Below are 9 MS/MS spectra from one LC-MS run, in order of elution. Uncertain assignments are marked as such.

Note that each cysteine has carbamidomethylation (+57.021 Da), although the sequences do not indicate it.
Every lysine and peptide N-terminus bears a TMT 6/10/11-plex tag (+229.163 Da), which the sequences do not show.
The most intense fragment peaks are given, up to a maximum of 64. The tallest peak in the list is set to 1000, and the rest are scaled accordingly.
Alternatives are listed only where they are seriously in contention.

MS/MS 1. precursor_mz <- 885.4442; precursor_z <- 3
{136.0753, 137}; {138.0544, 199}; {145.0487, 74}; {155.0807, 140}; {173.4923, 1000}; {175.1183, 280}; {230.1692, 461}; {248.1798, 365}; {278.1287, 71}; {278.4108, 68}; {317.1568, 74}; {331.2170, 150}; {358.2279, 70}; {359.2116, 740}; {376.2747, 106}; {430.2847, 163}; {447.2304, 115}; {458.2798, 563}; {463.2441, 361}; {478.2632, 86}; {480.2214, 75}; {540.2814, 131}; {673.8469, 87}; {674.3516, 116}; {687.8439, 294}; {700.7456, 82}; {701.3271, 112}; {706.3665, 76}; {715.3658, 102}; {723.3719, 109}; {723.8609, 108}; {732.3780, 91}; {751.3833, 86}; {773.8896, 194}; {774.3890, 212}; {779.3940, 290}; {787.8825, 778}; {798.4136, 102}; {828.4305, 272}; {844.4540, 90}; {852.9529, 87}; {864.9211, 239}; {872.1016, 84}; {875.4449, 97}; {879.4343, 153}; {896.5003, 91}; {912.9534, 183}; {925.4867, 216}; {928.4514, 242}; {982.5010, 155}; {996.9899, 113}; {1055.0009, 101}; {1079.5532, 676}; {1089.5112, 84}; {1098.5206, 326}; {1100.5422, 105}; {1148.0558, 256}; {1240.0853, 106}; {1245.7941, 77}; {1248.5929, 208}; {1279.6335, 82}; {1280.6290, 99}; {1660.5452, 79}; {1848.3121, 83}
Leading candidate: EVPGADRYQEAEPGPPGGAVGSQR via the M+1 peak, secure
Modifications: only the fixed ones; Monoisotopic mass: 2652.3095 Da; Share of listed intensity explained: 58%; Precursor neutral mass: 2653.311 Da (M+1 peak)
Labelled peaks:
mz,ion
175.1183,y1
447.2304,y4
674.3516,y7
828.4305,y9
925.4867,y10
463.2441,y10^2
982.5010,y11
1079.5532,y12
540.2814,y12^2
1279.6335,y14
928.4514,y18^2
1098.5206,y22^2
1148.0558,y23^2
359.2116,b1
458.2798,b2
798.4136,b6
687.8439,b10^2
787.8825,b12^2
864.9211,b14^2
1089.5112,y22-H2O^2
331.2170,a1
430.2847,a2
879.4343,prec-NH3^3
155.0807,internal PG
136.0753,immonium Y
230.1692,intact tag
1280.6290,y14 iso1

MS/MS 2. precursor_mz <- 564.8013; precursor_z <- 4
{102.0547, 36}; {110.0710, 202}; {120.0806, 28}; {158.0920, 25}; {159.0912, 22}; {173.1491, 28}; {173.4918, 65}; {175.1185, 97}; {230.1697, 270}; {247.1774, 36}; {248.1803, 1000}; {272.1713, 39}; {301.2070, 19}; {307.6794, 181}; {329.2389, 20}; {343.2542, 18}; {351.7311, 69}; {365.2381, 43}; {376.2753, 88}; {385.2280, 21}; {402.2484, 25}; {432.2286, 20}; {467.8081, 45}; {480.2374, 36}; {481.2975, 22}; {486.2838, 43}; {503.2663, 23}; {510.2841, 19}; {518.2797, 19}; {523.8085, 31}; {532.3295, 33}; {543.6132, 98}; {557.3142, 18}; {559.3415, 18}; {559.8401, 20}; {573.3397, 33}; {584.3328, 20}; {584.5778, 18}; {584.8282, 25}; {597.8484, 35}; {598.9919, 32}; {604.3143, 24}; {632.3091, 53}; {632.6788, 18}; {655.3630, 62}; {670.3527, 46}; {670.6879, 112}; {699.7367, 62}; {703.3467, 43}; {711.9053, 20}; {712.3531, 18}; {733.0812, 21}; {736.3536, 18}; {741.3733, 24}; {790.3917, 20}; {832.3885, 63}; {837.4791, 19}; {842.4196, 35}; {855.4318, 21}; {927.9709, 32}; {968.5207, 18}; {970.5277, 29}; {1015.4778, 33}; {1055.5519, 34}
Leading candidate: SDAEAEIDMENSKK via the M+2 peak, probable
Modifications: only the fixed ones; Monoisotopic mass: 2253.1767 Da; Share of listed intensity explained: 22%; Precursor neutral mass: 2255.176 Da (M+2 peak)
Labelled peaks:
mz,ion
376.2753,y1
467.8081,y4^2
532.3295,y5^2
597.8484,y6^2
655.3630,y7^2
711.9053,y8^2
432.2286,b2
503.2663,b3
632.3091,b4
703.3467,b5
832.3885,b6
604.3143,a4
102.0547,immonium E
230.1697,intact tag

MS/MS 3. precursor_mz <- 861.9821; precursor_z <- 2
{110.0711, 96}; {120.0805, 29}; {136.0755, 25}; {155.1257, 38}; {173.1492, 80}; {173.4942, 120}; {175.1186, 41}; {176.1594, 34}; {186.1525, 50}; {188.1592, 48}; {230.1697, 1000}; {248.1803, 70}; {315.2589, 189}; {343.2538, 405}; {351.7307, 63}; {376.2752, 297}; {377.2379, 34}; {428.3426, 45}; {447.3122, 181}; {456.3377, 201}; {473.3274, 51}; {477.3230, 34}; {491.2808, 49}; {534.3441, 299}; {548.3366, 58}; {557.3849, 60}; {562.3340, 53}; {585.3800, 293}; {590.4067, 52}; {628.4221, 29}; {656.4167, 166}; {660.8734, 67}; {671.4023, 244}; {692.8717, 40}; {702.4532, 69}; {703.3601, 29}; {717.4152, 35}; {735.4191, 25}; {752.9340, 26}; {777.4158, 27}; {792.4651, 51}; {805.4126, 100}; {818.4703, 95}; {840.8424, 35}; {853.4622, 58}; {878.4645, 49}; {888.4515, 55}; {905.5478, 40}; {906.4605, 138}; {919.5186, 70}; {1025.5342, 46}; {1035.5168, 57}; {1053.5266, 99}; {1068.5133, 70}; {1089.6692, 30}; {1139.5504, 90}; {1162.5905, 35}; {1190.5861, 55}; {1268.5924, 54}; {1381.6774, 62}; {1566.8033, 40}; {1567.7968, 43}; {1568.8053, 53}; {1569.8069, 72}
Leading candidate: FNPDVQAAFQK, outside chance / FNPDATIWTAK via the M+1 peak, outside chance
Precursor neutral mass: 1721.950 Da
Labelled peaks for the leading candidate:
mz,ion
376.2752,y1
377.2379,b1
491.2808,b2
703.3601,b4
853.4622,prec-NH3^2
120.0805,immonium F
230.1697,intact tag

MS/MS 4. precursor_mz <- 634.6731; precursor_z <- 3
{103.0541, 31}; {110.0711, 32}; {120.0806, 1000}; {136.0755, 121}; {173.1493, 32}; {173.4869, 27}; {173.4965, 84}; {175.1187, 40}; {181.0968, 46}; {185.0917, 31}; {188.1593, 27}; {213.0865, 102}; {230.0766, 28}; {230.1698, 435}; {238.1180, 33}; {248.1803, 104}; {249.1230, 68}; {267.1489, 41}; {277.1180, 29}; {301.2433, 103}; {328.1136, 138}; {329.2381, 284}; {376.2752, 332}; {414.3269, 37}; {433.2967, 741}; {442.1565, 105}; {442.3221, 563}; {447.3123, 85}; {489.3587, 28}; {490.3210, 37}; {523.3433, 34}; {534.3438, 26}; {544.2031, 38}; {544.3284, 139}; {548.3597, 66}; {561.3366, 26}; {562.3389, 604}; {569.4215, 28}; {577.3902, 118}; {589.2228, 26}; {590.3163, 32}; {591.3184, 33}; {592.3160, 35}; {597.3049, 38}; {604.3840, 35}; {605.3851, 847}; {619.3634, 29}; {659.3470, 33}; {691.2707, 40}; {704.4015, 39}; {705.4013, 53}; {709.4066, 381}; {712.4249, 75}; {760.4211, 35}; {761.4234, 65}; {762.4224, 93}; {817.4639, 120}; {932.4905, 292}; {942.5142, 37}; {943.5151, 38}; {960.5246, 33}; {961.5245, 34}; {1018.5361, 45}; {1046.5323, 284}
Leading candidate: VLYPN(deam)DNFFEGK, secure
Modifications: deamidation on N5; Monoisotopic mass: 1900.9977 Da; Mass error: -0.1 ppm; Share of listed intensity explained: 81%; Precursor neutral mass: 1900.997 Da
Labelled peaks:
mz,ion
376.2752,y1
433.2967,y2
562.3389,y3
709.4066,y4
329.2381,b1
442.3221,b2
605.3851,b3
817.4639,b5
932.4905,b6
1046.5323,b7
544.3284,y3-H2O
301.2433,a1
414.3269,a2
577.3902,a3
1018.5361,a7
185.0917,internal PN(deam)-CO
213.0865,internal PN(deam)
230.0766,internal DN
249.1230,internal FE-CO
277.1180,internal FE
328.1136,internal PN(deam)D
442.1565,internal PN(deam)DN
589.2228,internal PN(deam)DNF
120.0806,immonium F
136.0755,immonium Y
230.1698,intact tag

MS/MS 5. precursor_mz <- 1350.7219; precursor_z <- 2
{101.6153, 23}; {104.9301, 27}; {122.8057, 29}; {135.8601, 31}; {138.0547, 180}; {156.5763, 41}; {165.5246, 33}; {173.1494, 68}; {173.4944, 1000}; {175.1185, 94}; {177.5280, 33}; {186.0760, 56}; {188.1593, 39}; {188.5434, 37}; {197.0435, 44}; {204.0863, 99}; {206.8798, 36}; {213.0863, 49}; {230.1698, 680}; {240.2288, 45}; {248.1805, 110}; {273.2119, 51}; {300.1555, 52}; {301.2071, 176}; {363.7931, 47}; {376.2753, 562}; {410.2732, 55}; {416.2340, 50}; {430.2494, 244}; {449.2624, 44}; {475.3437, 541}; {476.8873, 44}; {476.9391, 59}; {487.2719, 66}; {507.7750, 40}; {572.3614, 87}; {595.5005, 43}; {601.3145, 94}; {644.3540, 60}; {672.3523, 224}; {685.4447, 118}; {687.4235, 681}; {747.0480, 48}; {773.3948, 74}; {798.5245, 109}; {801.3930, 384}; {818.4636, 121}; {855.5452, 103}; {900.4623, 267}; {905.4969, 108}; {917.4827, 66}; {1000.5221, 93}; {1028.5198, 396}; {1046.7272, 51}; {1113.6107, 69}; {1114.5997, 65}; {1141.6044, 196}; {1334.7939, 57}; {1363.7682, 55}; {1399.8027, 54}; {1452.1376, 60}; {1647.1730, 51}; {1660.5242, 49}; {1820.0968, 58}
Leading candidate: AEGGGAEVQLPSLEGGLSMPDVK via the M+1 peak, secure
Modifications: only the fixed ones; Monoisotopic mass: 2698.4253 Da; Share of listed intensity explained: 61%; Precursor neutral mass: 2699.429 Da (M+1 peak)
Labelled peaks:
mz,ion
376.2753,y1
475.3437,y2
687.4235,y4
818.4636,y5
905.4969,y6
301.2071,b1
430.2494,b2
487.2719,b3
601.3145,b5
672.3523,b6
801.3930,b7
900.4623,b8
1028.5198,b9
1141.6044,b10
572.3614,y3-H2O
273.2119,a1
644.3540,a6
773.3948,a7
1000.5221,a9
1113.6107,a10
213.0863,internal PD
300.1555,internal AEV
230.1698,intact tag

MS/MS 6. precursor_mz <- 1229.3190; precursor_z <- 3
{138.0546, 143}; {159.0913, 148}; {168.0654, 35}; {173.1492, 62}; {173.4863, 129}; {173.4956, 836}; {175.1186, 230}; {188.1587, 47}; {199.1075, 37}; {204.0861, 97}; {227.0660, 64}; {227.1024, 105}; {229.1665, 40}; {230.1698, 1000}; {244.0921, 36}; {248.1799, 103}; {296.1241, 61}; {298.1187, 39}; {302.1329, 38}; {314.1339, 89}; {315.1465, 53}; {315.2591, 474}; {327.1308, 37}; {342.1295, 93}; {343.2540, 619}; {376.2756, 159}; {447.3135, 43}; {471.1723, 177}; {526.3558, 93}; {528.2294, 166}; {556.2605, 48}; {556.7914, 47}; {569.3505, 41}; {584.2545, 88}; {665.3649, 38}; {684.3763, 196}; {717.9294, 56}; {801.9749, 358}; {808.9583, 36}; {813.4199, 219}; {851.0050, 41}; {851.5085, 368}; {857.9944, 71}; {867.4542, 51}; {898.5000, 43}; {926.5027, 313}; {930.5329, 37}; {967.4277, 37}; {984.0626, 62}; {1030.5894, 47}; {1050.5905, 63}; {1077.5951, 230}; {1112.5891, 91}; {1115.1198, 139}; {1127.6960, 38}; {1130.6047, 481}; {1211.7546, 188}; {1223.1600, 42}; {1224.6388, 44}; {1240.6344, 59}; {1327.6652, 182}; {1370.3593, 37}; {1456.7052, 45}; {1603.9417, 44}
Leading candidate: IPEDEIWQSEPESVDVPAKPITTTFLER via the M+1 peak, secure
Modifications: only the fixed ones; Monoisotopic mass: 3683.9340 Da; Share of listed intensity explained: 65%; Precursor neutral mass: 3684.935 Da (M+1 peak)
Labelled peaks:
mz,ion
175.1186,y1
665.3649,y5
867.4542,y7
1077.5951,y9
717.9294,y10^2
801.9749,y12^2
851.5085,y13^2
1115.1198,y18^2
1223.1600,y20^2
343.2540,b1
569.3505,b3
684.3763,b4
813.4199,b5
926.5027,b6
1112.5891,b7
1240.6344,b8
1327.6652,b9
1456.7052,b10
315.2591,a1
199.1075,internal PE-CO
227.1024,internal PE
296.1241,internal SEP-H2O
302.1329,internal SVD
314.1339,internal SEP
315.1465,internal WQ
342.1295,internal PED
471.1723,internal PEDE
526.3558,internal PAK
528.2294,internal PESVD
584.2545,internal PEDEI
159.0913,immonium W
230.1698,intact tag

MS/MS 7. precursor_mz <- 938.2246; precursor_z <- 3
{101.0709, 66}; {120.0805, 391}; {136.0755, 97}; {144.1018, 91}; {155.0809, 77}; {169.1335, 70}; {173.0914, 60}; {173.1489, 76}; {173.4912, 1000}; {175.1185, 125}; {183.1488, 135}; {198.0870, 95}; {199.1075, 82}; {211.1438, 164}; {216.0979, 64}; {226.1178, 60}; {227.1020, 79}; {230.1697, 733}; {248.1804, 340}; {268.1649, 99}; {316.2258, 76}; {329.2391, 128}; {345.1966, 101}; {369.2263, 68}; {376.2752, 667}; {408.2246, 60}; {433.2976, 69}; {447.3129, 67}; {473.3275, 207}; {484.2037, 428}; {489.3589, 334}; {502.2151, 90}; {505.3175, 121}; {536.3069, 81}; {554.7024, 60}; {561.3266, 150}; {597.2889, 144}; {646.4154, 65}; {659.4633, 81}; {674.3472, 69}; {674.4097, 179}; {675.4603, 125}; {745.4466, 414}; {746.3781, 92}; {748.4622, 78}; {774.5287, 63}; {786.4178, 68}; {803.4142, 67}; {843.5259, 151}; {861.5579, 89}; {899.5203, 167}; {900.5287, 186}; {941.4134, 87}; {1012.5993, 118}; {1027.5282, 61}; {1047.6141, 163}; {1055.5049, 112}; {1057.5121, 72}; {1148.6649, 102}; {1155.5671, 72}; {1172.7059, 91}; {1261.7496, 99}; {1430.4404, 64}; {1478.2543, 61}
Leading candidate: VMTIAPGLFGTPLLNTLPDKVR via the M+1 peak, probable
Modifications: only the fixed ones; Monoisotopic mass: 2810.6498 Da; Share of listed intensity explained: 31%; Precursor neutral mass: 2811.652 Da (M+1 peak)
Labelled peaks:
mz,ion
175.1185,y1
316.2258,y3^2
843.5259,y5
900.5287,y14^2
329.2391,b1
561.3266,b3
674.4097,b4
745.4466,b5
899.5203,b7
1012.5993,b8
646.4154,a4
226.1178,internal APG
268.1649,internal PGL
120.0805,immonium F
230.1697,intact tag

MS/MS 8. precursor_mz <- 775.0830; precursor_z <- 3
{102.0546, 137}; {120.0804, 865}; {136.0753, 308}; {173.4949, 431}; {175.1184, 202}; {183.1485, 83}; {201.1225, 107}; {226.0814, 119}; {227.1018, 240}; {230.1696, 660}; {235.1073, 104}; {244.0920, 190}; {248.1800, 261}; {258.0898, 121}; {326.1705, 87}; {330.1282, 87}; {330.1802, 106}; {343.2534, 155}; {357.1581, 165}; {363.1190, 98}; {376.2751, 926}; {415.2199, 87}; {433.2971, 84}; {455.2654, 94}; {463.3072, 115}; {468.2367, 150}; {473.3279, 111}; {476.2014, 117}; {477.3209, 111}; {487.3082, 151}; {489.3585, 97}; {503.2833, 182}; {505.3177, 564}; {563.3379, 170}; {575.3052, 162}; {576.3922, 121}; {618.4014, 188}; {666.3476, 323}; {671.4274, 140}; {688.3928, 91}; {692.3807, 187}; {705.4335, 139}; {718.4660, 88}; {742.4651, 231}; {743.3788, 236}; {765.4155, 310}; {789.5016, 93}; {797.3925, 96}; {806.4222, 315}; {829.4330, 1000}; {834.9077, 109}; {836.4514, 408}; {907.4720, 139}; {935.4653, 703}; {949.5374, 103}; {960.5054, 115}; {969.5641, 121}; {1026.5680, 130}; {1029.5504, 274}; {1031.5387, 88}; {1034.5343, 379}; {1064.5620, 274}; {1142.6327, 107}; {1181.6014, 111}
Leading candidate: YGIENEVFLSLPCVLNAR, secure
Modifications: only the fixed ones; Monoisotopic mass: 2322.2245 Da; Mass error: +1.2 ppm; Share of listed intensity explained: 41%; Precursor neutral mass: 2322.227 Da; Specificity: one end was not made by the enzyme
Labelled peaks:
mz,ion
175.1184,y1
829.4330,y7
415.2199,y7^2
1029.5504,y9
1142.6327,y10
563.3379,b3
692.3807,b4
806.4222,b5
935.4653,b6
1034.5343,b7
1181.6014,b8
907.4720,a6
357.1581,internal PCV
102.0546,immonium E
120.0804,immonium F
136.0753,immonium Y
230.1696,intact tag

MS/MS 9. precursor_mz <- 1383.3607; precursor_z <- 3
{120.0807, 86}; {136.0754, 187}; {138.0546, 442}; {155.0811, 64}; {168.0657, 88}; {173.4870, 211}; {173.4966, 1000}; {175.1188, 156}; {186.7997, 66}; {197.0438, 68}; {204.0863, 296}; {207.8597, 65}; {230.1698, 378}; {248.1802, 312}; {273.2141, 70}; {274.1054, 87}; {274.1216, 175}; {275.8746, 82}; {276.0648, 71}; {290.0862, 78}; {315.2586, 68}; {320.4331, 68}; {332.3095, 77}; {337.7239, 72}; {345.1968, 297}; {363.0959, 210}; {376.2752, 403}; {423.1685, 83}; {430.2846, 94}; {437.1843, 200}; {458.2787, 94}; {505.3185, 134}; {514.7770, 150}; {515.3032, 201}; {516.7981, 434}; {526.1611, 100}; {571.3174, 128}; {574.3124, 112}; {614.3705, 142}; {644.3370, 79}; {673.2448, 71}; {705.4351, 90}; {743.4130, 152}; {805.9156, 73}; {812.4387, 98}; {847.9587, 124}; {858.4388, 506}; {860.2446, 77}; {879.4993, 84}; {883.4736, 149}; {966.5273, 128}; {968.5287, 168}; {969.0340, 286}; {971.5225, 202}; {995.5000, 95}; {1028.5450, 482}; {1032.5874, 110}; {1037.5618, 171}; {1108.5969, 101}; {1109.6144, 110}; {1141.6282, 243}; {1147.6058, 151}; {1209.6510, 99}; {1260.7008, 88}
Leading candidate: DLGVEDLGIYSCDVTETDGIAASYLIDEEELKR via the M+1 peak, secure
Modifications: only the fixed ones; Monoisotopic mass: 4146.0608 Da; Share of listed intensity explained: 48%; Precursor neutral mass: 4147.060 Da (M+1 peak)
Labelled peaks:
mz,ion
175.1188,y1
1032.5874,y6
516.7981,y6^2
1147.6058,y7
574.3124,y7^2
1260.7008,y8
812.4387,y11^2
847.9587,y12^2
883.4736,y13^2
968.5287,y15^2
345.1968,b1
458.2787,b2
515.3032,b3
614.3705,b4
743.4130,b5
858.4388,b6
971.5225,b7
1028.5450,b8
1141.6282,b9
430.2846,a2
274.1054,internal TDG
363.0959,internal SCD
526.1611,internal YSCD
136.0754,immonium Y
230.1698,intact tag
969.0340,y15^2 iso1

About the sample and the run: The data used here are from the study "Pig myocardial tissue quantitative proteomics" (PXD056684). The sample derives from Sus scrofa domesticus. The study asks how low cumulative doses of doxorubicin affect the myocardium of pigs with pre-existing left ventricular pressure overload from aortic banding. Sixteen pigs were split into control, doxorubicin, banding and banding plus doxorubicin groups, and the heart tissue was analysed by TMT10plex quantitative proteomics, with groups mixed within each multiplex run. Sample details: strain: Large White; material: myocardial tissue. Enzymatic digestion was performed using trypsin. Data were collected with HCD fragmentation on Orbitrap Fusion.